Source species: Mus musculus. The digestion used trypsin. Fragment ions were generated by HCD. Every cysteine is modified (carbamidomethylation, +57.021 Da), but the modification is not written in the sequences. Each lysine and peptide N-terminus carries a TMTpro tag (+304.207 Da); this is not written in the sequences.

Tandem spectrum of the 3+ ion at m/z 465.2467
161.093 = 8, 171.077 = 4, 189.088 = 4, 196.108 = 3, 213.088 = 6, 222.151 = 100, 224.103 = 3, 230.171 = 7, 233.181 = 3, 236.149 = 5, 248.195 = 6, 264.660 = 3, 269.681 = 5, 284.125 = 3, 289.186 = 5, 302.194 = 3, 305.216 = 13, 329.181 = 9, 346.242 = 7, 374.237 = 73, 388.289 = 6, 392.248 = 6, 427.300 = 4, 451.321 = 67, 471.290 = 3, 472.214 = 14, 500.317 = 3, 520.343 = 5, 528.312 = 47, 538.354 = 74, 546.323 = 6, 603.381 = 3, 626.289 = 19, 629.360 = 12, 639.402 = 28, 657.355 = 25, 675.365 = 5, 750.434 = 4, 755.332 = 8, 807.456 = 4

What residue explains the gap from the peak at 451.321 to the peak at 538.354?
Taking the difference yields 87.033, in agreement with serine (S), residue mass 87.032.

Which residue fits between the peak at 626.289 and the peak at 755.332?
They sit 129.043 apart, and that matches glutamate (E) (residue mass 129.043).

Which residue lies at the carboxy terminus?
Lysine, written K.

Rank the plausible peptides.
S[Phospho]PGETSK
Confidence in the match: 99%

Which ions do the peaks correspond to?
161.093 internal-TS-CO, 171.077 internal-TS-H2O, 189.088 internal-TS, 269.681 y2++, 284.125 internal-PGE, 305.216 whole tag, 451.321 y1, 471.290 b2-H3PO4, 472.214 b1, 520.343 y2-H2O, 528.312 b3-H3PO4, 538.354 y2, 626.289 b3, 639.402 y3, 657.355 b4-H3PO4, 750.434 y4-H2O, 755.332 b4, 807.456 y5-H2O

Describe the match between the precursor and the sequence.
The m/z calculates to 465.2455, so the error is +2.6 ppm.

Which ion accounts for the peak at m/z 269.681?
For m/z 269.681, the assignment is y2++: the last 2 residues (SK), charge 2+.

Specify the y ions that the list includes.
y1, y2 and y3.